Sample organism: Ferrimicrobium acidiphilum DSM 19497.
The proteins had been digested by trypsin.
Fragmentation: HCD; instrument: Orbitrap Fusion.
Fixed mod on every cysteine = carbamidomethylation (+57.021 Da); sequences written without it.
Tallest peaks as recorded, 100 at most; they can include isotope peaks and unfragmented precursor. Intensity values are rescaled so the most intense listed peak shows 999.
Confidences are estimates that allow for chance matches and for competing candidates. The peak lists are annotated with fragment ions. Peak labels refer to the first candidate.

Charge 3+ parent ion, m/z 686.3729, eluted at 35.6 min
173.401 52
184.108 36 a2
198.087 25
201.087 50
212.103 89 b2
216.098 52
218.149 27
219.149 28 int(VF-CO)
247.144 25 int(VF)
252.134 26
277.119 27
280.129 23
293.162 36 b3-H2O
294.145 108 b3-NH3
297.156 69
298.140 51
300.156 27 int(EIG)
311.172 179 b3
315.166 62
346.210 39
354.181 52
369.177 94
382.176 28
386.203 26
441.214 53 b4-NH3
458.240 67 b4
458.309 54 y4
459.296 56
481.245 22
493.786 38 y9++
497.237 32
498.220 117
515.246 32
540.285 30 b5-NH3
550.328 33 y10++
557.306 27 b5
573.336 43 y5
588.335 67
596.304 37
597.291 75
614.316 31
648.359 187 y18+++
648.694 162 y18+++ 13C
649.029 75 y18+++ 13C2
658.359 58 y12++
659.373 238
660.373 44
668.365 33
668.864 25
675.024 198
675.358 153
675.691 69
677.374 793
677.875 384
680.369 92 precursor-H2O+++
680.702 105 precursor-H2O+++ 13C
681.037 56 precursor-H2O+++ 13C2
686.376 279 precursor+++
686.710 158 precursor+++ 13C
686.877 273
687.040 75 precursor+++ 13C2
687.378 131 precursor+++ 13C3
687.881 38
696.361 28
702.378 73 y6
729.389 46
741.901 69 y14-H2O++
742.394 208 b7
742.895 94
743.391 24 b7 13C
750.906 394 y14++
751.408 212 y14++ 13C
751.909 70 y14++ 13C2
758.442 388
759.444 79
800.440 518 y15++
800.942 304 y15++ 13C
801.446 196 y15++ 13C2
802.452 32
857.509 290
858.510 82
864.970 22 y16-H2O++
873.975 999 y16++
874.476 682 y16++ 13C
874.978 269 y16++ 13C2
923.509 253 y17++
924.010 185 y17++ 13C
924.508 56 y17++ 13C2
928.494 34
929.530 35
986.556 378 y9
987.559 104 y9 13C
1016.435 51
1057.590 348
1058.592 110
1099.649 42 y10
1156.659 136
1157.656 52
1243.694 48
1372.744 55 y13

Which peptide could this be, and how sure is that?
NPVFVQGSEIGKVEDAVLR (confident, 99%)
Further peaks fit a co-eluting peptide: QSVAEVVAELQAK (2+, m/z 686.38): b2 at 216.098; y2 at 218.149; b3 at 315.166; y3 at 346.210; b4 at 386.203; y4 at 459.296; b5 at 515.246; y5 at 588.335; b6 at 614.316; y6 at 659.373; y7 at 758.442; y8 at 857.509; y10 at 1057.590; y11 at 1156.659; y12 at 1243.694